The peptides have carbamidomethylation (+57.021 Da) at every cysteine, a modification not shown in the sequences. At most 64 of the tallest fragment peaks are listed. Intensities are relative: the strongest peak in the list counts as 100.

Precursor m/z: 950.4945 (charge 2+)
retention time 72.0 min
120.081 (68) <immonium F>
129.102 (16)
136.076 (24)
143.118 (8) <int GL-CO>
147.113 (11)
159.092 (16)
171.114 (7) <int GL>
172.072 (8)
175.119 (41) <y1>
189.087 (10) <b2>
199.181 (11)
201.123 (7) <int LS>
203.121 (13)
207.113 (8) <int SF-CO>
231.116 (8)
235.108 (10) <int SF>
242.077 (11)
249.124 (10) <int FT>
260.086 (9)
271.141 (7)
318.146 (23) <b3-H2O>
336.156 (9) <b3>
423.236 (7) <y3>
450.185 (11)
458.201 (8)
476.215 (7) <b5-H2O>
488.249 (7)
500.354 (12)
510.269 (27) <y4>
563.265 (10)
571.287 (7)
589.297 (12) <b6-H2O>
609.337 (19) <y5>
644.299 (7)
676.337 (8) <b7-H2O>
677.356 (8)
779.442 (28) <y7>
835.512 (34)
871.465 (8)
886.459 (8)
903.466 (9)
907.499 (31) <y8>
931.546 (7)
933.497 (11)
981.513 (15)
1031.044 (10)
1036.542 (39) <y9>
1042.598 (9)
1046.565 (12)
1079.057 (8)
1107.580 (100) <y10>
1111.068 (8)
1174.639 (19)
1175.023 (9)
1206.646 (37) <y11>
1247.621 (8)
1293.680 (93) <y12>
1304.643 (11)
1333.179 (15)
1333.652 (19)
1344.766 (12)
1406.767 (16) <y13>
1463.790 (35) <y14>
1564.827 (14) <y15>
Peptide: TSFTGLSVAEQGIVSFTR (confidence 99%)
Precursor mass error: +0.3 ppm
Bond coverage: 14 of 17
Neutral mass: 1898.974 Da
Residues the ladder does not order: T1-S2, G12-I13, F16-T17

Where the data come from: Enzyme used for proteolysis: trypsin. Measured on Orbitrap Exploris 480 (HCD).